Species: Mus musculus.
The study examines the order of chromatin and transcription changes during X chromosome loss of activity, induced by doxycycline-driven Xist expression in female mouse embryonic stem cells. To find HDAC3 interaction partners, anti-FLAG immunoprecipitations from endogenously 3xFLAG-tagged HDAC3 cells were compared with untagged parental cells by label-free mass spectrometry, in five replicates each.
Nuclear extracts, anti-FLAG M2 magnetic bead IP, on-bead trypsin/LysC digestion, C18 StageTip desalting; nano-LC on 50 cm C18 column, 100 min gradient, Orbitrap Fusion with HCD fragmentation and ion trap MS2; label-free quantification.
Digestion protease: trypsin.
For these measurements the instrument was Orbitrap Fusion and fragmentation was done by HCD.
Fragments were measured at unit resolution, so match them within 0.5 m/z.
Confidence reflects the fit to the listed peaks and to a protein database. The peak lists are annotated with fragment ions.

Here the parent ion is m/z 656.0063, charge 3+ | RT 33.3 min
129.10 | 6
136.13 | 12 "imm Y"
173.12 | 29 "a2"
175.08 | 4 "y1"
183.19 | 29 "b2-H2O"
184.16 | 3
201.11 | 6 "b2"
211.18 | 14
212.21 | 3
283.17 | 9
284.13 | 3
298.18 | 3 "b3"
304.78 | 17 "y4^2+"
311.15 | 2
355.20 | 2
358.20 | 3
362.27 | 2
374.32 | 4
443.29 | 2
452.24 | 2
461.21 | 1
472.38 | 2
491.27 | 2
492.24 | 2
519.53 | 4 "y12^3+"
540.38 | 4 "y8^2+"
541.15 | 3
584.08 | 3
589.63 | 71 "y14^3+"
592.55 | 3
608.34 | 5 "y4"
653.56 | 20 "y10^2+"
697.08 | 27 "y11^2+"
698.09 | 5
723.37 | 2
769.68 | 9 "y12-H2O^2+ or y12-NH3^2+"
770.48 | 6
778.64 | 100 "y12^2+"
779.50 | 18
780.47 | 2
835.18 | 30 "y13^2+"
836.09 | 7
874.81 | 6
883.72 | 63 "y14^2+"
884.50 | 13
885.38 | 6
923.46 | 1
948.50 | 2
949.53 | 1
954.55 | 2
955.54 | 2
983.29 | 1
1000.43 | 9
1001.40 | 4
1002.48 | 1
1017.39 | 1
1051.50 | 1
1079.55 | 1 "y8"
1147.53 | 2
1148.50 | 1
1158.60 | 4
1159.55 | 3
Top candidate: SLPIYSPEKVEDYRNR, probability 99%
Modifications: none
Bonds covered: 8 of 15
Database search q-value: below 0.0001
Protein: Unconventional myosin-Ib (Myo1b, P46735)
Position in protein: 60-75
Measured neutral mass: 1964.997 Da
Stretches of unproven order: S1-L2, P7-E8, K9-D12, Y13-N15